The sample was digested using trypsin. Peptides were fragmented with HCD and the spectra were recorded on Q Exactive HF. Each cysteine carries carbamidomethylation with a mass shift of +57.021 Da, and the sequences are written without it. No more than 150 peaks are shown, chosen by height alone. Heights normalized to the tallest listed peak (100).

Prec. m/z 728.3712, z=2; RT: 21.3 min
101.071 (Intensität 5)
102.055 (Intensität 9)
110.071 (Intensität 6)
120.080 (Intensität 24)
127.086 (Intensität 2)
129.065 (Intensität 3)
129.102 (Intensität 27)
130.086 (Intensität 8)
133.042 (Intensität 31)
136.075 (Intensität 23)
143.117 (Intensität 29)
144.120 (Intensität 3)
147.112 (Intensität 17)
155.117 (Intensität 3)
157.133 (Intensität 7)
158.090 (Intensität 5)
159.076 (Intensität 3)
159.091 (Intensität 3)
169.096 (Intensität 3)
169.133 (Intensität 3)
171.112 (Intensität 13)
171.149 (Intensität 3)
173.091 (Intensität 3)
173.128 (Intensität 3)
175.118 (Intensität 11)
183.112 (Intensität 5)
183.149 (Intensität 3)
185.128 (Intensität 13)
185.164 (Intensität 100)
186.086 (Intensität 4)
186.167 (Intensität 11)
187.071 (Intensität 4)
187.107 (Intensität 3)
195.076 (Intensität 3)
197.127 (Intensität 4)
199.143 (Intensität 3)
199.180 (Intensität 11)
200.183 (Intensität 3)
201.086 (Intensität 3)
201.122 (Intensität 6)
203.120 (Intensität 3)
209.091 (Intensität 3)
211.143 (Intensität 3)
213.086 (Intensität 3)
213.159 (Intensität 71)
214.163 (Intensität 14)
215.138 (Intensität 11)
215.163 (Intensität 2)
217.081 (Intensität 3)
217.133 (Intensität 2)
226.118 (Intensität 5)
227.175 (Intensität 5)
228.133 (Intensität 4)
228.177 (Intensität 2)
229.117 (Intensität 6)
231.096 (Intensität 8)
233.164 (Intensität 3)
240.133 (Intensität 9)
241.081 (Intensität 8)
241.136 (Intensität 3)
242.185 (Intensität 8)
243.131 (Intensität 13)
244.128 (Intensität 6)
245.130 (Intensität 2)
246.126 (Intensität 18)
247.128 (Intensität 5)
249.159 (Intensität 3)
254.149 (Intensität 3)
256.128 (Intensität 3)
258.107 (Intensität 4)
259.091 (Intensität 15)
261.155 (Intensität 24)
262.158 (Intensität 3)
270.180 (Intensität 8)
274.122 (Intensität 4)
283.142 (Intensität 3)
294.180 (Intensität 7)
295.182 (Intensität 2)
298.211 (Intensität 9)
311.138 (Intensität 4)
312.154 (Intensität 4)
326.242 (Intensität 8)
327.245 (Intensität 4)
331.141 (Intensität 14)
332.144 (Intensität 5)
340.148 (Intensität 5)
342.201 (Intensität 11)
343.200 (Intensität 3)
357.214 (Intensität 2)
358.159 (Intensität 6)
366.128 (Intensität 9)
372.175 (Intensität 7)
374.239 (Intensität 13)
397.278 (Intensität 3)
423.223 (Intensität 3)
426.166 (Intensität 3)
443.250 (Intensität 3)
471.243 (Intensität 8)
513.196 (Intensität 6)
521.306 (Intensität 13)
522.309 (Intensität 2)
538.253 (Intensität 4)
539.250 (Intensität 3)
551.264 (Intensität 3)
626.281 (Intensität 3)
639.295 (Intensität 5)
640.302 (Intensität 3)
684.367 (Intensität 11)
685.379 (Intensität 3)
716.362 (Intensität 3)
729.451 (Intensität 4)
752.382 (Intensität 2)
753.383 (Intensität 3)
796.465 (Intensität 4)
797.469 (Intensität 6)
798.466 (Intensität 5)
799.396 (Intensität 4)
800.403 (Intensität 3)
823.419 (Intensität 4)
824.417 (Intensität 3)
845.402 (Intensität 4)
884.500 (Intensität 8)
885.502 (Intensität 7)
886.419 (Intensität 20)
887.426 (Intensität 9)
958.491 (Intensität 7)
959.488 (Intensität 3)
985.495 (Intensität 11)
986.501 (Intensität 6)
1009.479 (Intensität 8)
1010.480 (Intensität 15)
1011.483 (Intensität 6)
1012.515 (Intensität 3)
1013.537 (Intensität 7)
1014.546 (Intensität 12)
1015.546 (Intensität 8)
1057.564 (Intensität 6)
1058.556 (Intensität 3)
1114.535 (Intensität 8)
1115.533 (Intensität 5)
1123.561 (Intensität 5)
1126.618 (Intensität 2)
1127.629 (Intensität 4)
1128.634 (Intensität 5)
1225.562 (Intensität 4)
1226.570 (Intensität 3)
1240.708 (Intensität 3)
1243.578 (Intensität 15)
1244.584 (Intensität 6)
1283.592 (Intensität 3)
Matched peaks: 147.112 y1 +K, 261.155 y2 +N, 374.239 y3 +L, 521.306 y4 +F, 684.367 y5 +Y, 799.396 y6 +D, 886.419 y7 +S, 985.495 y8 +V, 1114.535 y9 +E, 1243.578 y10 +E, 213.159 b2 +VL, 342.201 b3 +E, 471.243 b4 +E, 129.102 y1-H2O, 130.086 y1-NH3, 244.128 y2-NH3, 357.214 y3-NH3, 1225.562 y10-H2O, 185.164 a2, 443.250 a4, 169.096 int. VS-H2O, 187.107 int. VS, 201.122 int. EV-CO, 215.138 int. LE-CO, 228.133 int. LN, 229.117 int. EV, 231.096 int. EE-CO, 241.081 int. EE-H2O, 243.131 int. LE, 259.091 int. EE, 283.142 int. YF-CO, 311.138 int. YF, 340.148 int. EEV-H2O, 358.159 int. EEV, 366.128 int. SDY, 372.175 int. LEE, 426.166 int. DYF, 513.196 int. SDYF, 539.250 int. DYFL, 102.055 immonium E, 120.080 immonium F, 136.075 immonium Y, 186.167 a2 M+1, 214.163 b2 M+1, 245.130 y2-NH3 M+1, 262.158 y2 M+1, 522.309 y4 M+1, 800.403 y6 M+1, 887.426 y7 M+1, 986.501 y8 M+1, 1115.533 y9 M+1, 1226.570 y10-H2O M+1, 1244.584 y10 M+1
Potential peptides:
1. VLEEVSDYFLNK, secure
Modifications: none
Mass error: -1.0 ppm
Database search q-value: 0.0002